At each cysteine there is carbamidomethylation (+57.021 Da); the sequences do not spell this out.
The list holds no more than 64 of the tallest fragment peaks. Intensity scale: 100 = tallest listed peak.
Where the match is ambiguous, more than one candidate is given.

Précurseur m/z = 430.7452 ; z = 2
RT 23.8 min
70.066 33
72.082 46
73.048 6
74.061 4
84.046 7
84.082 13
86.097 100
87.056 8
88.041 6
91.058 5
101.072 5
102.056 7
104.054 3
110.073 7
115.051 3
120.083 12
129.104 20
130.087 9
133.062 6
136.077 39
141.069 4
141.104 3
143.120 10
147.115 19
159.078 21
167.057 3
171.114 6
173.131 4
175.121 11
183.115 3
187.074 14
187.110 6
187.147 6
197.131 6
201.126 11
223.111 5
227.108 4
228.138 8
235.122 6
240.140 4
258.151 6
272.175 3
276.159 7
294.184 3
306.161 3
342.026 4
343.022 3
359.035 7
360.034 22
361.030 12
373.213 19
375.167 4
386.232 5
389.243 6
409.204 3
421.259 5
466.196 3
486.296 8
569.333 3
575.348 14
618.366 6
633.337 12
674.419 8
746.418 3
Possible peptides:
#1 DAVSVLEK | more likely than not
Precursor neutral mass: 859.476 Da
Marked peaks:
m/z 72.082: immonium V
m/z 84.046: immonium E-H2O
m/z 84.082: immonium K-NH3
m/z 86.097: immonium L/I
m/z 88.041: a1
m/z 102.056: immonium E
m/z 129.104: y1-H2O
m/z 130.087: y1-NH3
m/z 147.115: y1
m/z 159.078: a2
m/z 187.074: b2
m/z 258.151: a3
m/z 276.159: y2
m/z 389.243: y3
m/z 575.348: y5
m/z 674.419: y6

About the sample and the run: The sample was taken from Homo sapiens. Sample conditions: strain: HK-2; material: cells; treatment: sodium oxalate. Peptides were generated by digestion with trypsin. Measured on Q Exactive (HCD).